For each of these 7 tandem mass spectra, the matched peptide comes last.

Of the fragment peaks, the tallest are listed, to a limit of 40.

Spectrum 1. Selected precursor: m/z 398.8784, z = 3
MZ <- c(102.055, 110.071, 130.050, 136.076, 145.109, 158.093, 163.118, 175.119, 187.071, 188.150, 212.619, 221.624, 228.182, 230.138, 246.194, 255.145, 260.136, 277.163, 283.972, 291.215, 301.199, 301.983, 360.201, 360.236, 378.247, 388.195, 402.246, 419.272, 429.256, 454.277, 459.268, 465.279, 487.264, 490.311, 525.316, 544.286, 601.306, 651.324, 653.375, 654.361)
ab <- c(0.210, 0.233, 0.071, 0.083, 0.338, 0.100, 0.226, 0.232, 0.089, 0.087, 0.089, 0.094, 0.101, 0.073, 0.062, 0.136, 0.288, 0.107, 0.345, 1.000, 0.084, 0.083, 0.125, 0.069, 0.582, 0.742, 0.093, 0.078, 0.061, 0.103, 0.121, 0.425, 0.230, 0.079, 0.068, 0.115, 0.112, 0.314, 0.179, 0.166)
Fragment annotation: 291.215 y1; 378.247 y2; 465.279 y3; 260.136 b1; 388.195 b2; 487.264 b3; 544.286 b4; 601.306 b5; 360.236 y2-H2O; 360.201 a2; 459.268 a3; 187.071 GE internal; 102.055 imm E; 145.109 intact tag
Likeliest peptide: (itraq4)-DQVGGESSK(itraq4)
Match probability: 99%
Modifications: an iTRAQ 4-plex tag on the N-terminus and an iTRAQ 4-plex tag on K9
Molecular formula: C43[13C]6H83N13[15N]2O19
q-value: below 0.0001
From protein: Golgi-associated RAB2B interactor protein 3 (Garin3, Q5STT6)
Position in protein: 402-410

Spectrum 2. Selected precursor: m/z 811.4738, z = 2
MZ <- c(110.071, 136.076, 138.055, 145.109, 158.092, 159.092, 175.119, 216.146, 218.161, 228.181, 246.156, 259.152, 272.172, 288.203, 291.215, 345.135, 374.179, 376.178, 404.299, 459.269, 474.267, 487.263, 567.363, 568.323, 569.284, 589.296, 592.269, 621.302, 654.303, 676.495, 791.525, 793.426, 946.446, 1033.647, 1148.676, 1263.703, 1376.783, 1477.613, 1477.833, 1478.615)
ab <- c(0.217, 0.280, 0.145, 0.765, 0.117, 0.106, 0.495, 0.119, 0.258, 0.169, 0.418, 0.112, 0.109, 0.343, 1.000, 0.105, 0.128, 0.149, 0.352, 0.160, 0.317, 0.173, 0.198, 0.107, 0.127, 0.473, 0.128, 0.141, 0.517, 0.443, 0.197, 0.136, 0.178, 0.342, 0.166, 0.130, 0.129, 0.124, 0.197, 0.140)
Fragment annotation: 291.215 y1; 404.299 y2; 676.495 y3; 791.525 y4; 1033.647 y6; 1148.676 y7; 1263.703 y8; 1376.783 y9; 246.156 b1; 474.267 b3; 589.296 b4; 946.446 b7; 218.161 a1; 145.109 intact tag
Likeliest peptide: (itraq4)-TIDDLEDK(itraq4)LK(itraq4)
Match probability: 99%
Modifications: an iTRAQ 4-plex tag on the N-terminus, an iTRAQ 4-plex tag on K8 and an iTRAQ 4-plex tag on K10
Molecular formula: C63[13C]9H124N15[15N]3O23
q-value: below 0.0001

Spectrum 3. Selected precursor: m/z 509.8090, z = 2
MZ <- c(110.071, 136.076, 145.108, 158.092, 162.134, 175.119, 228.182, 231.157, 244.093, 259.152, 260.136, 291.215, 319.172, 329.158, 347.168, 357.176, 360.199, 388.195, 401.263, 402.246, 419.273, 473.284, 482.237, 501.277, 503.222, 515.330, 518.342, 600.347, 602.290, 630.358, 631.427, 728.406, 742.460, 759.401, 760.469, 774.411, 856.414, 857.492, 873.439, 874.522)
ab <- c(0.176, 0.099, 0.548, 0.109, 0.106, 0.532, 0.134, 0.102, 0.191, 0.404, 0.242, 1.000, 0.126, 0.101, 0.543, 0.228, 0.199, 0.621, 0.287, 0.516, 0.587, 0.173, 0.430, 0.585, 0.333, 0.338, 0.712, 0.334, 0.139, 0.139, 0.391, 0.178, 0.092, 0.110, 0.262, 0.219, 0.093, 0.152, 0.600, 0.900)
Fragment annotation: 291.215 y1; 518.342 y4; 631.427 y5; 260.136 b1; 388.195 b2; 501.277 b3; 728.406 b6; 742.460 y6-NH3; 360.199 a2; 473.284 a3; 145.108 intact tag
Likeliest peptide: (itraq4)-DQLGGLK(itraq4)
Match probability: 90%
Modifications: an iTRAQ 4-plex tag on the N-terminus and an iTRAQ 4-plex tag on K7
Molecular formula: C39[13C]6H79N11[15N]2O13
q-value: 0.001

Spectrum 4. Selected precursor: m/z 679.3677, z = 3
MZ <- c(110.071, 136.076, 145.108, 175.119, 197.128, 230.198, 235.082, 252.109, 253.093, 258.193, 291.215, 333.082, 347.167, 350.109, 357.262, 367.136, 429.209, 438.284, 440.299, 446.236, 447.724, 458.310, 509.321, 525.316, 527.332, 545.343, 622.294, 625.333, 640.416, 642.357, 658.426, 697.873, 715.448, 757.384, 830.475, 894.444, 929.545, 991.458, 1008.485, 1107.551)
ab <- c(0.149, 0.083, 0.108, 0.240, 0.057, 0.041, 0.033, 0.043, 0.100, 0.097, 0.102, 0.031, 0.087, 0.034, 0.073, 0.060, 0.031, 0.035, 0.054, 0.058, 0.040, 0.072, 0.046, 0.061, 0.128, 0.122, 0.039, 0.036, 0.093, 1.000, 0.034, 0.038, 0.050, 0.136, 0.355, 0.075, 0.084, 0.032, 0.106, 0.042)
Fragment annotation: 175.119 y1; 347.167 y3; 446.236 y4; 642.357 y6; 757.384 y7; 894.444 y8; 447.724 y8^2; 1008.485 y9; 1107.551 y10; 258.193 b1; 357.262 b2; 458.310 b3; 545.343 b4; 658.426 b5; 715.448 b6; 830.475 b7; 929.545 b8; 697.873 b12^2; 429.209 y4-NH3; 625.333 y6-NH3; 991.458 y9-NH3; 440.299 b3-H2O; 527.332 b4-H2O; 640.416 b5-H2O; 230.198 a1; 197.128 PV internal; 252.109 NH internal; 253.093 HD internal; 367.136 NHD internal; 110.071 imm H; 145.108 intact tag
Likeliest peptide: (itraq4)-LVTSIGDVVNHDPVVGDR
Match probability: 99%
Modifications: an iTRAQ 4-plex tag on the N-terminus
Molecular formula: C85[13C]3H146N25[15N]O29
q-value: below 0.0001
From protein: Glycogen phosphorylase, brain form (Pygb, Q8CI94)
Position in protein: 623-640

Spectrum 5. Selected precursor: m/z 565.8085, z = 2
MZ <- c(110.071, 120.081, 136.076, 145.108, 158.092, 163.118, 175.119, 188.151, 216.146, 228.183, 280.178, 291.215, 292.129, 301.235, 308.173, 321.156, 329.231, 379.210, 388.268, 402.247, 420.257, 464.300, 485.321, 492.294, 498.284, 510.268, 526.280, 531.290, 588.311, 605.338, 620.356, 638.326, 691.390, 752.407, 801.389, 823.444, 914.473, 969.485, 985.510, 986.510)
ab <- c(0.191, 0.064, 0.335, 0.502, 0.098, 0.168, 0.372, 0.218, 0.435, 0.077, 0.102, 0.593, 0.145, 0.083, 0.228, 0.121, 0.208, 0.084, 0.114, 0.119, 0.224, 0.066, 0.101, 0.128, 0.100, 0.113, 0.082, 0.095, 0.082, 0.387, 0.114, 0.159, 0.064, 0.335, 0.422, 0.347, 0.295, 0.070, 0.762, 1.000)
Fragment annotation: 291.215 y1; 420.257 y2; 605.338 y4; 752.407 y5; 823.444 y6; 308.173 b1; 379.210 b2; 526.280 b3; 402.247 y2-H2O; 531.290 y3-NH3; 588.311 y4-NH3; 280.178 a1; 498.284 a3; 120.081 imm F; 136.076 imm Y; 145.108 intact tag
Likeliest peptide: (itraq4)-YAFGQEK(itraq4)
Match probability: 99%
Modifications: an iTRAQ 4-plex tag on the N-terminus and an iTRAQ 4-plex tag on K7
Molecular formula: C47[13C]6H79N11[15N]2O14
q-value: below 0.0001
From protein: NADH dehydrogenase [ubiquinone] 1 alpha subcomplex subunit 2 (Ndufa2, Q9CQ75)
Position in protein: 69-75

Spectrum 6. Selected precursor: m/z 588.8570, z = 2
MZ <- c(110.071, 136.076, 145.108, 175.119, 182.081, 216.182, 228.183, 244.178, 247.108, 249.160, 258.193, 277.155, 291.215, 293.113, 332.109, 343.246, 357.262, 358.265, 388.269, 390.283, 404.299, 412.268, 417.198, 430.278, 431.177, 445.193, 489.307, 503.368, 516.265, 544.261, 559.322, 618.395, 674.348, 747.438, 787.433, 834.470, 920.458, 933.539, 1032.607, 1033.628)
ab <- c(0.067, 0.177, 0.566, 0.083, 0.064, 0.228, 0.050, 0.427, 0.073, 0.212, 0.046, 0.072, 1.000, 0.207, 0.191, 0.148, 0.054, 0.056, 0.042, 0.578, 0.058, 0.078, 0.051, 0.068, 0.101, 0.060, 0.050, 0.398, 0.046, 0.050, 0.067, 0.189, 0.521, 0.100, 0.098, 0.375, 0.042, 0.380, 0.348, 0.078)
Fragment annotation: 291.215 y1; 390.283 y2; 503.368 y3; 618.395 y4; 747.438 y5; 834.470 y6; 933.539 y7; 244.178 b1; 343.246 b2; 430.278 b3; 559.322 b4; 674.348 b5; 787.433 b6; 412.268 b3-H2O; 216.182 a1; 332.109 SED internal; 431.177 VSED internal; 445.193 SEDI internal; 145.108 intact tag
Likeliest peptide: (itraq4)-VVSEDIVK(itraq4)
Match probability: 99%
Modifications: an iTRAQ 4-plex tag on the N-terminus and an iTRAQ 4-plex tag on K8
Molecular formula: C47[13C]6H93N11[15N]2O16
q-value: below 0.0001
From protein: Dynein axonemal heavy chain 17 (Dnah17, Q69Z23)
Position in protein: 130-137

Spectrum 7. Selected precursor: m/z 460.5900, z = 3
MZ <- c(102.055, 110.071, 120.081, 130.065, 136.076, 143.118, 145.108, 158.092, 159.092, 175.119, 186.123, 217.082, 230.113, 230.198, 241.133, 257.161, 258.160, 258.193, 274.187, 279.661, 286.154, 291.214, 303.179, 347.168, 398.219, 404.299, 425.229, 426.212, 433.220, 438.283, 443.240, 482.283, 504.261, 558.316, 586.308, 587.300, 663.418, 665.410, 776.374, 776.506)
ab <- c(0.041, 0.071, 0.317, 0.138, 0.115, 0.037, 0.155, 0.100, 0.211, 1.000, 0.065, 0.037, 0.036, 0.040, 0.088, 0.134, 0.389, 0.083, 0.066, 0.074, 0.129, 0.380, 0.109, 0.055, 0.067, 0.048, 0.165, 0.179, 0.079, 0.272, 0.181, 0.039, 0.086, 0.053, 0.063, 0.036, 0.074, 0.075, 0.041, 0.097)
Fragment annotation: 291.214 y1; 438.283 y2; 665.410 y5; 303.179 b2; 586.308 b4; 274.187 y1-NH3; 558.316 a4; 102.055 imm E; 120.081 imm F; 159.092 imm W; 145.108 intact tag
Likeliest peptide: (itraq4)-GTPWEGGLFK(itraq4)
Match probability: 99%
Modifications: an iTRAQ 4-plex tag on the N-terminus and an iTRAQ 4-plex tag on K10
Molecular formula: C60[13C]6H98N14[15N]2O16
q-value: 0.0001
From protein: SUMO-conjugating enzyme UBC9 (Ube2i, P63280)
Position in protein: 50-59

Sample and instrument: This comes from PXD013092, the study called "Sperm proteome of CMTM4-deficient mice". Sample organism: Mus musculus. Cmtm4 knockout mice made by CRISPR-Cas9 show male infertility. Sperm proteins from pooled knockout and wild-type mice were compared by iTRAQ-labelled quantitative proteomics. Protease for the digest: trypsin. Data acquired on Q Exactive.